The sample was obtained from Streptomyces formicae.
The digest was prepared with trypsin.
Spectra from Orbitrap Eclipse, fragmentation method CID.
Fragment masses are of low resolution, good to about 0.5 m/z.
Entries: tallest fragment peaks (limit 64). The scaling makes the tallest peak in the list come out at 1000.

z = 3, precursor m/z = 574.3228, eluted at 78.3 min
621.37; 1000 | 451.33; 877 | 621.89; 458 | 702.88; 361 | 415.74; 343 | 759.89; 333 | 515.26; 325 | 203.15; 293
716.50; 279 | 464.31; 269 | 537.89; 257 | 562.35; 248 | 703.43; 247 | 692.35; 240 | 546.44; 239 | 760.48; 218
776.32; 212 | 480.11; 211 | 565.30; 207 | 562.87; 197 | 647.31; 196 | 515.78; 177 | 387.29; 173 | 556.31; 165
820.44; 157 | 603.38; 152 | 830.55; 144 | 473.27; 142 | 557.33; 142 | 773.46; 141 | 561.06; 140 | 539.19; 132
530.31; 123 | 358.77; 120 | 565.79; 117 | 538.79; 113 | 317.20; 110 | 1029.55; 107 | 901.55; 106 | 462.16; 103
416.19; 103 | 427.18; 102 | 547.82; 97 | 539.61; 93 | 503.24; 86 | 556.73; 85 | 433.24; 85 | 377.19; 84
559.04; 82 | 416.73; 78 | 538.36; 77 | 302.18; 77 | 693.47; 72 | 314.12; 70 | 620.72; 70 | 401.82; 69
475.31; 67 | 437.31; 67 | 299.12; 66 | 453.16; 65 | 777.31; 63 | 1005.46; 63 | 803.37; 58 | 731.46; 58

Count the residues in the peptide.
It contains 14 residues.

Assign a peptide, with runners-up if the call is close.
{"[TMTpro]-QLGLGGAQIVYNPS": 0.99}

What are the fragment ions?
621.37  b10 2+
451.33  b7 2+
702.88  b11 2+
415.74  b6 2+
759.89  b12 2+
515.26  b8 2+
203.15  y2
716.50  b4
692.35  y6
546.44  b2
480.11  y4
562.87  b9-H2O 2+
820.44  y7
603.38  b3
830.55  b6
773.46  b5
317.20  y3
1029.55  b8
901.55  b7
433.24  b1
302.18  b3 2+
693.47  y6 isotope
401.82  y7-H2O 2+
437.31  y8-H2O 2+
299.12  y3-H2O
1005.46  y10
803.37  y7-NH3

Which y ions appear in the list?
y2, y3, y4, y6, y7 and y10.

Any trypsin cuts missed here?
The peptide contains none.

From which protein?
N-carbamoylputrescine amidase / Omega amidase (Nit2-like protein) (KY5_6701, A0A291QJ17), residues 166 to 179.

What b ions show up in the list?
b1, b2, b3, b4, b5, b6, b7, b8, b10, b11 and b12.